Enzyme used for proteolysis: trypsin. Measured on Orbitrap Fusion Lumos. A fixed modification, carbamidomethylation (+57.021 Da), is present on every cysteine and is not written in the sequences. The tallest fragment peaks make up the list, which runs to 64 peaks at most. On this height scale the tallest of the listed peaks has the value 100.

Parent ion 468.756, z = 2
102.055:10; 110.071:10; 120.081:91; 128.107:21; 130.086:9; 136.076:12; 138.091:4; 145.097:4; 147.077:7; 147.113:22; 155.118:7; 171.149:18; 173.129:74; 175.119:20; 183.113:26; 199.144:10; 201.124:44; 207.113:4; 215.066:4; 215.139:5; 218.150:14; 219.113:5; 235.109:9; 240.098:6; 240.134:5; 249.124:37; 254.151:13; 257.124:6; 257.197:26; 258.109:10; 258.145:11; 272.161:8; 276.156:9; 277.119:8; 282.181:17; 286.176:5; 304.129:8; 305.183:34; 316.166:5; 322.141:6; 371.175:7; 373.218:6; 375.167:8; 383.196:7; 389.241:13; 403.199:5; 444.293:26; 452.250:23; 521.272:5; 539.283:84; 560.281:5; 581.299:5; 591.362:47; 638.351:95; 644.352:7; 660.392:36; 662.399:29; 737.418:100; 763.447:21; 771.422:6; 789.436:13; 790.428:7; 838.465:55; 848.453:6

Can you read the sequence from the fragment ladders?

Neutral precursor mass: 935.497 Da, from m/z 468.756 at charge 2+.

y ions: C-terminus first, starting mass water plus a proton (19.018):
y1 147.113: +128.095 = K
y2 276.156: +129.043 = E
y3 389.241: +113.085 = L/I
y? 660.392: +271.151 = a gap, left open
y? 789.436: +129.044 = E
Subtracting the last y ion from MH+: 147.07 = F

Partial sequence: FE<gap 271.151>LEK. Any L could be I.

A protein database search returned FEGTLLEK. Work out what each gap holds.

Gap 271.151 -> GTL (271.153)
Peptide mass: 935.496 Da (calculated).

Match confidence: confident
Fragment ions: 102.055 imm E; 120.081 imm F; 130.086 y1-17; 147.113 y1; 249.124 a2; 254.151 GTL-18 internal; 258.145 y2-18; 272.161 GTL internal; 276.156 y2; 277.119 b2; 389.241 y3; 660.392 y6; 771.422 y7-18; 789.436 y7